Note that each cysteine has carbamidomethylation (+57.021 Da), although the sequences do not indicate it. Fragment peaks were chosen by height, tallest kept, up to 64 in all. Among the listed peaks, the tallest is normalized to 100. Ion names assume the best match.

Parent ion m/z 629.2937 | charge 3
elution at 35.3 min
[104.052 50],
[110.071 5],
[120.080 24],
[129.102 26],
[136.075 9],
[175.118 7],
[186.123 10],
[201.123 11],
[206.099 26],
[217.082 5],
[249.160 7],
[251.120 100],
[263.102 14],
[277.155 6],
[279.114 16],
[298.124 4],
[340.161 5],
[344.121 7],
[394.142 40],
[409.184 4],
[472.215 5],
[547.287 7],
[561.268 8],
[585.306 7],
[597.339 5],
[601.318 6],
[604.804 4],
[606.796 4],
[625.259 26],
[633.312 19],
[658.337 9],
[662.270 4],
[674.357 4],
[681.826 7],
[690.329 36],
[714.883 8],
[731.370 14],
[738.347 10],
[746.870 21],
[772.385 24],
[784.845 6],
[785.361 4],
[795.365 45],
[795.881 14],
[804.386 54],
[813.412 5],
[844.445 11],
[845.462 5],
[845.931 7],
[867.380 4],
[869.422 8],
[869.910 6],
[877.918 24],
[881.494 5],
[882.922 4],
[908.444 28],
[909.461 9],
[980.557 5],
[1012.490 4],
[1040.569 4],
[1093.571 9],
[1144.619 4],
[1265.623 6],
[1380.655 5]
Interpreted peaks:
175.118 y(1)
409.184 y(3)
625.259 y(5)
738.347 y(6)
795.365 y(7)
908.444 y(8)
1093.571 y(10)
547.287 y(10) 2+
604.804 y(11) 2+
1265.623 y(12)
633.312 y(12) 2+
690.329 y(13) 2+
746.870 y(14) 2+
804.386 y(15) 2+
877.918 y(16) 2+
279.114 b(2)
394.142 b(3)
731.370 y(7)-CH4SO
844.445 y(8)-CH4SO
681.826 y(13)-NH3 2+
772.385 y(15)-CH4SO 2+
795.881 y(15)-NH3 2+
869.422 y(16)-NH3 2+
251.120 a(2)
186.123 int(GK)
201.123 int(LS)
217.082 int(SE)
263.102 int(FD)
344.121 int(NGDG)
104.052 imm M
120.080 imm F
Assignment: MFDLNGDGKLGLSEM[Oxidation]SR (confidence 0.99)
PTMs: oxidation on M15; Molecular formula: C78H128N22O28S2; Calculated mass: 1884.8710 Da; Share of listed intensity explained: 74%; Bond coverage: 13 of 16; Organism: Homo sapiens; Residues the ladder does not order: G8-K9, S13-E14, M15-S16

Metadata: The biological material was derived from Homo sapiens. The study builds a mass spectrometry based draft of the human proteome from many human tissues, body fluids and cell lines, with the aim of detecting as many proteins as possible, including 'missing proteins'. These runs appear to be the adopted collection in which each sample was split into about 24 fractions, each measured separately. Protein digestion was performed with trypsin. For these spectra the fragmentation method was HCD.